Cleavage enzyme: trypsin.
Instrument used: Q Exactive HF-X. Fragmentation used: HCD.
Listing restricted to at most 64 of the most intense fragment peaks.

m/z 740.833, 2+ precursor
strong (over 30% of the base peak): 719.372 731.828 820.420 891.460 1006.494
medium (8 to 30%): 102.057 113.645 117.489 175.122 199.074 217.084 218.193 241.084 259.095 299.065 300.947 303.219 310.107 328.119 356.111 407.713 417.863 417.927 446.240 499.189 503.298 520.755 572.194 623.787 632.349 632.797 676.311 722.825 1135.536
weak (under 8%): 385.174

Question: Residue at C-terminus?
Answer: Arginine, i.e. R.

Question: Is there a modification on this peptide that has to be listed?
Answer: No, none to report.

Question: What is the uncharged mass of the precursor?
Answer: 1479.651 Da, obtained as 2 × (m/z − 1.00728).

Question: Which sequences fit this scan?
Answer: ESEEDATSEAEKR (99%)

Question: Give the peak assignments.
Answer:
ion	m/z
y1	175.122
y2	303.219
y4	503.298
y5	632.349
y6	719.372
y7	820.420
y8	891.460
y8^2	446.240
y9	1006.494
y10	1135.536
y11^2	632.797
y12^2	676.311
b2	217.084
y11-18^2	623.787
b2-18	199.074
b3-18	328.119
b5-18	572.194
a1	102.057
precursor-18^2	731.828
int. EE-18	241.084
int. EE	259.095

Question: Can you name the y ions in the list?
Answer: y1, y2, y4, y5, y6, y7, y8, y9, y10, y11 and y12.

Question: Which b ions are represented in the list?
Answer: b2.